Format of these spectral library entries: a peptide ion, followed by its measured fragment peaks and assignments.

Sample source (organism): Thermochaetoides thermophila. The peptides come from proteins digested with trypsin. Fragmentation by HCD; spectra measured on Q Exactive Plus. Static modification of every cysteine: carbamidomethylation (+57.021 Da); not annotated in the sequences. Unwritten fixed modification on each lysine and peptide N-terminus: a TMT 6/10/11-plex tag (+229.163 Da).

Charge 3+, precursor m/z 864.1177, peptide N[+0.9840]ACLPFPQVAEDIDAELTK
    [110.07,3.4]
    [115.09,5.3]
    [120.08,18.9] (immonium F)
    [133.04,3.2] (immonium C(cam))
    [136.07,5.2]
    [159.09,4.0]
    [173.47,48.0]
    [175.12,3.9]
    [183.15,5.4] (int(LP-CO))
    [198.12,3.8] (int(PQ-CO))
    [201.09,3.9] (int(AE))
    [201.12,3.2] (int(DI-CO))
    [211.14,3.6] (int(LP))
    [217.13,3.2]
    [226.12,36.7] (int(PQ))
    [229.12,3.5] (int(DI))
    [230.17,26.0] (intact tag)
    [248.18,9.7]
    [282.18,7.0]
    [297.19,4.0]
    [301.19,12.8]
    [316.11,6.0] (int(AED))
    [325.19,16.0] (int(PQV))
    [345.20,10.5] (b(1))
    [376.27,52.6] (y(1))
    [393.70,5.7]
    [396.22,4.6] (int(PQVA))
    [414.29,6.6]
    [415.18,4.0] (int(VAED))
    [463.31,10.8]
    [470.24,3.5] (int(PFPQ))
    [477.32,39.4] (y(2))
    [489.36,3.7]
    [491.30,3.5]
    [505.32,5.2]
    [564.36,10.6]
    [576.26,10.8] (b(3))
    [579.79,4.3]
    [584.40,4.8]
    [590.41,27.6] (y(3))
    [620.34,4.5]
    [621.35,5.8]
    [629.33,6.3]
    [633.41,3.8]
    [638.77,3.6]
    [639.27,5.6]
    [640.29,13.4] (int(PQVAED))
    [661.35,6.3] (a(4))
    [671.34,3.8] (b(4)-H2O)
    [677.44,5.4]
    [689.35,52.1] (b(4))
    [695.37,3.4]
    [697.47,5.1]
    [701.44,7.6] (y(4)-H2O)
    [719.45,19.8] (y(4))
    [727.49,4.4]
    [733.43,6.3]
    [735.43,3.4]
    [742.41,3.4]
    [786.40,8.4] (b(5))
    [790.49,20.0] (y(5))
    [810.46,10.1]
    [819.39,3.4]
    [834.49,3.2]
    [840.50,10.5]
    [841.50,3.7]
    [844.45,3.2]
    [846.51,3.4]
    [850.81,5.0]
    [854.39,3.3]
    [855.39,3.7]
    [857.39,4.2]
    [868.40,4.6]
    [887.49,4.3]
    [904.50,3.4]
    [905.50,31.2]
    [925.59,5.7]
    [932.47,4.8]
    [933.47,100.0] (b(6))
    [988.59,4.0]
    [1004.47,15.4]
    [1018.59,8.0] (y(7))
    [1069.65,3.7]
    [1077.49,3.4]
    [1115.54,5.1]
    [1117.57,9.2]
    [1133.62,12.0] (y(8))
    [1158.57,13.8] (b(8))
    [1199.73,4.5]
    [1224.56,4.1]
    [1227.65,3.2]
    [1228.63,6.9]
    [1257.65,6.3] (b(9))
    [1262.66,12.4] (y(9))
    [1264.63,7.0]
    [1333.70,11.4] (y(10))
    [1390.62,3.2]
    [1433.77,3.3]
    [1572.76,5.5] (b(12))
    [1929.93,4.6]
Match confidence: confident